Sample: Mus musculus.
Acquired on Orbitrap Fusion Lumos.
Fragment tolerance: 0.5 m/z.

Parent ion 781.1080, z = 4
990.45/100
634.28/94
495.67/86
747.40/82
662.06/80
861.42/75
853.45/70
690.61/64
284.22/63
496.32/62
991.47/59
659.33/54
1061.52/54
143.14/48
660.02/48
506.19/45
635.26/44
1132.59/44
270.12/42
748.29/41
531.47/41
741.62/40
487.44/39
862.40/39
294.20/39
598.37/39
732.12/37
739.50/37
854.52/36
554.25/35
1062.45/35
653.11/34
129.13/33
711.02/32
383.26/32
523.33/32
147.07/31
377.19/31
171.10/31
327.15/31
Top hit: (pyro)-QQHEQLNEAAQGILTGPGDMS(ph)PSASQVHK
Reliability: 0.95
Could also be: n/a
PTMs: cyclisation to pyroglutamate on the N-terminus and phosphorylation on S21 | Elemental formula: C127H202N39O49PS | Calculated monoisotopic mass: 3120.3972 Da | Precursor mass error: +1.8 ppm | Explained intensity: 60% | Bonds covered: 15 of 28 | Measured neutral mass: 3120.403 Da | Order not fixed by the main ion series: Q1-H3, Q11-G12, I13-T15, G16-S21, P22-A24, S25-Q26
Peak assignments: 147.07: y1, 284.22: y2, 383.26: y3, 598.37: y5, 853.45: y8, 739.50: y14²⁺, 377.19: b3, 506.19: b4, 634.28: b5, 747.40: b6, 861.42: b7, 990.45: b8, 1061.52: b9, 531.47: b9²⁺, 1132.59: b10, 659.33: b12²⁺, 129.13: y1-H2O, 635.26: b5 isotope, 748.29: b6 isotope, 854.52: y8 isotope, 862.40: b7 isotope, 991.47: b8 isotope, 1062.45: b9 isotope